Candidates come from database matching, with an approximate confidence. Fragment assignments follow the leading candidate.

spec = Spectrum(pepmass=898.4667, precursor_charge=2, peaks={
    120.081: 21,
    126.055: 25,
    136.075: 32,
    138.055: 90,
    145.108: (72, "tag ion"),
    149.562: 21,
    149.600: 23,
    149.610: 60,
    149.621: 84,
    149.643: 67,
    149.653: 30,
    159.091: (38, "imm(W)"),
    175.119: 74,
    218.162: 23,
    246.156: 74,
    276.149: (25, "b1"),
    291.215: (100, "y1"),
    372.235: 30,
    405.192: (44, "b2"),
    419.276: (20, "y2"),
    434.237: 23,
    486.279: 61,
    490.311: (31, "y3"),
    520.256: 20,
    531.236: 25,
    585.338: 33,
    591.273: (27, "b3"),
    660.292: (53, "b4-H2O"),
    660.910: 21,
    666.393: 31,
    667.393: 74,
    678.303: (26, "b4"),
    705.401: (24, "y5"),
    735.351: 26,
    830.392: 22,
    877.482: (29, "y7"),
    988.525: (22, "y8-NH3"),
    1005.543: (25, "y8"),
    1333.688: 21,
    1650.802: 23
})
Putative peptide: [iTRAQ4plex]-MEWSIQATTNAQK[iTRAQ4plex]
Certainty: confident, 99%
PTMs: an iTRAQ 4-plex tag on the N-terminus and an iTRAQ 4-plex tag on K13
Calculated mass: 1794.9178 Da
Error: +0.6 ppm
Intensity explained: 34%
From protein: Cysteine-rich secretory protein 2 (Crisp2, P16563)
Order not shown by the fragments: A7-T8, T9-N10

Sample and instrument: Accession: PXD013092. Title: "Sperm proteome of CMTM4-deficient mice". In terms of species, the sample is from Mus musculus. Experimental condition: material: sperm; itraq mix: Cmtm4 knockout and wild type. Proteolysis was carried out with trypsin. The data come from Q Exactive.